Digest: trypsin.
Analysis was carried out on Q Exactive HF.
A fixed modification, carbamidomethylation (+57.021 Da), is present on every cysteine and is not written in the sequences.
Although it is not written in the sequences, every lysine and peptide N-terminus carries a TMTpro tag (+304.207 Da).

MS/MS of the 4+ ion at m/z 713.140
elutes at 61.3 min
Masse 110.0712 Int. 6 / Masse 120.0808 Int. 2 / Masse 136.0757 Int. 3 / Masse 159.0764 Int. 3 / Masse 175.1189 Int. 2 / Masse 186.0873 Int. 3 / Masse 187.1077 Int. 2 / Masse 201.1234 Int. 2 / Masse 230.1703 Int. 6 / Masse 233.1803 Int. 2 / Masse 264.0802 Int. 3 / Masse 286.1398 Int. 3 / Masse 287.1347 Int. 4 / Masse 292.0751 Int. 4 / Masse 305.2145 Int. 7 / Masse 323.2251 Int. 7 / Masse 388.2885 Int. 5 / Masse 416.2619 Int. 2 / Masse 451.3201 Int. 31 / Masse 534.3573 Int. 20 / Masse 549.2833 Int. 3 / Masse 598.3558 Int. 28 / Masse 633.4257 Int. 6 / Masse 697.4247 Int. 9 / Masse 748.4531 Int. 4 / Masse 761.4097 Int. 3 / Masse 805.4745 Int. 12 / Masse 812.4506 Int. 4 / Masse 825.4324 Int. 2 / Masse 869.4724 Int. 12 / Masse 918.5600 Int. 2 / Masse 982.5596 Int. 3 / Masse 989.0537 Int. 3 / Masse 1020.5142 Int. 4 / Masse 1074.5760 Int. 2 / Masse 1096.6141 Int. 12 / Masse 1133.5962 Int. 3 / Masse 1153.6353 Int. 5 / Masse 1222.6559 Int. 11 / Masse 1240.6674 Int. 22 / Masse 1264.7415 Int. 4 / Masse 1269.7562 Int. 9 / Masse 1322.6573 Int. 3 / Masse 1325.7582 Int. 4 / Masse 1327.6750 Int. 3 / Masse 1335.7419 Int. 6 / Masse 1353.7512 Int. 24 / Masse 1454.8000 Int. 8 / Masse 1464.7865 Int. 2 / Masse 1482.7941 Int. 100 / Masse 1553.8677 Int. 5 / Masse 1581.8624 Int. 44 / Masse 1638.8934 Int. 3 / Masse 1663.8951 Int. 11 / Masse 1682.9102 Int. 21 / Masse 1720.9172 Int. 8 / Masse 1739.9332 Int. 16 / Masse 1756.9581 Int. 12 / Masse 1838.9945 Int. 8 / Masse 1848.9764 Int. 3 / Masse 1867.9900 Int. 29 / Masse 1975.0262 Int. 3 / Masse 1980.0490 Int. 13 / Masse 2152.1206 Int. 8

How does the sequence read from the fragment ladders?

The 4+ precursor ion, m/z 713.140, has neutral mass 2848.531 Da.

y ions, from the C-terminus, starting at water plus a proton (19.018):
y1 451.3201: +432.3023 = K(+304.21)
y2 598.3558: +147.0357 = M(+15.99)
y3 697.4247: +99.0689 = V
y4 812.4506: +115.0259 = D
y5 869.4724: +57.0218 = G
y6 982.5596: +113.0872 = L/I
Last y ion to whole peptide (MH+): 1866.98 = an unresolved gap

The b ladder begins at 1.007 (a proton) and is read from the N-terminus:
b2 549.2833: +548.2760 = perhaps D + E, or M(+15.99) + P, after taking off the terminal +304.21 (order unknown)
b4 1096.6141: +547.3308 = perhaps D + K(+304.21) (order unknown)
b5 1153.6353: +57.0212 = G
b6 1240.6674: +87.0321 = S
b7 1353.7512: +113.0838 = L/I
b8 1482.7941: +129.0429 = E
b9 1581.8624: +99.0683 = V
b10 1682.9102: +101.0478 = T
b11 1739.9332: +57.0230 = G
b12 1867.9900: +128.0568 = Q

Combined: (548.2760 Da)(547.3308 Da)GSLEVTGQLGDVM(ox)K. These steps give only the mass of each gap. Any L could be I.

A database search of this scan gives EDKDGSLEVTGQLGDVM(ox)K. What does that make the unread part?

548.2760: (tmtpro)-ED, 548.277 by calculation
547.3308: K(tmtpro)D, 547.329 by calculation
Peptide mass: 2848.531 Da (calculated).

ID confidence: high
Peak identities:
m/z 1482.7941: b8
m/z 1581.8624: b9
m/z 451.3201: y1
m/z 1867.9900: b12
m/z 598.3558: y2
m/z 1353.7512: b7
m/z 1240.6674: b6
m/z 1682.9102: b10
m/z 534.3573: y2-64
m/z 1739.9332: b11
m/z 805.4745: y5-64
m/z 869.4724: y5
m/z 1096.6141: b4
m/z 1222.6559: b6-18
m/z 697.4247: y3
m/z 1454.8000: a8
m/z 305.2145: whole tag
m/z 1335.7419: b7-18
m/z 633.4257: y3-64
m/z 1553.8677: a9
m/z 1153.6353: b5
m/z 812.4506: y4
m/z 1325.7582: a7
m/z 287.1347: TGQ internal
m/z 748.4531: y4-64
m/z 186.0873: GQ internal
m/z 286.1398: LGD internal
m/z 159.0764: TG internal
m/z 982.5596: y6
m/z 549.2833: b2
m/z 1464.7865: b8-18
m/z 201.1234: SL internal
m/z 918.5600: y6-64